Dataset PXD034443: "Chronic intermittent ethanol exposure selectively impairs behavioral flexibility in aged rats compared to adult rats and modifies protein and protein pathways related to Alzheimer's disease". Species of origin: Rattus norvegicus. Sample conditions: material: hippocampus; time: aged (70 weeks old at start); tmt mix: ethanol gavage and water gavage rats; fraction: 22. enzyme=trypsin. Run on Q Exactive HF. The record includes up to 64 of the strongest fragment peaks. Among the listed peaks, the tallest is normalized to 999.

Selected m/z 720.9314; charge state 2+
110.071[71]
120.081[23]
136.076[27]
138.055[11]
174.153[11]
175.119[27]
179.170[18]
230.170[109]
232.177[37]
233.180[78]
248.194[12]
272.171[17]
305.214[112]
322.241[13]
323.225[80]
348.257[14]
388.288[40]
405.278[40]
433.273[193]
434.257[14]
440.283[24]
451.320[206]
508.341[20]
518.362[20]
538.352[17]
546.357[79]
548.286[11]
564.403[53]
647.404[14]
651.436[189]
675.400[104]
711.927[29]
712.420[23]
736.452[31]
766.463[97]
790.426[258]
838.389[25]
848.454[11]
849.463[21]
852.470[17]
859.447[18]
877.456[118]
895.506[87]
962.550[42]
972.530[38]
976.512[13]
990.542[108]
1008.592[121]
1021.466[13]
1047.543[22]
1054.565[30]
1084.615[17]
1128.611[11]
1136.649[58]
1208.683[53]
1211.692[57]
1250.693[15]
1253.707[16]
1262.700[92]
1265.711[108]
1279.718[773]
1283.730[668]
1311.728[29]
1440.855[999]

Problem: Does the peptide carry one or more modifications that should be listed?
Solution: Yes. Mods: a TMTpro tag on the N-terminus and a TMTpro tag on K7.

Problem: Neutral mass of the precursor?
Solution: By the relation M = (m/z − 1.00728) × 2, M is 1439.848 Da.

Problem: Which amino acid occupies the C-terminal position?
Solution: K (lysine).

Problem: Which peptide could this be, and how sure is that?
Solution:
- [TMTpro]-QLEDSLK[TMTpro], confident

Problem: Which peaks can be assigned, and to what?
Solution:
  305.214 intact tag
  405.278 a(1)
  433.273 b(1)
  451.320 y(1)
  518.362 a(2)
  546.357 b(2)
  564.403 y(2)
  647.404 a(3)
  651.436 y(3)
  675.400 b(3)
  711.927 precursor-H2O++
  712.420 precursor-NH3++
  766.463 y(4)
  790.426 b(4)
  849.463 a(5)
  859.447 b(5)-H2O
  877.456 b(5)
  895.506 y(5)
  962.550 a(6)
  972.530 b(6)-H2O
  990.542 b(6)
  1008.592 y(6)
  1440.855 precursor

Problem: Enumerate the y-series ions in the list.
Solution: y1, y2, y3, y4, y5 and y6.

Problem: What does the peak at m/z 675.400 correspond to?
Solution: Peak at m/z 675.400, assigned b(3): the first 3 residues (QLE), charge 1+.

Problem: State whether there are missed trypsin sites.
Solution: Missed sites: 0.

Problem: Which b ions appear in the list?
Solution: b1, b2, b3, b4, b5 and b6.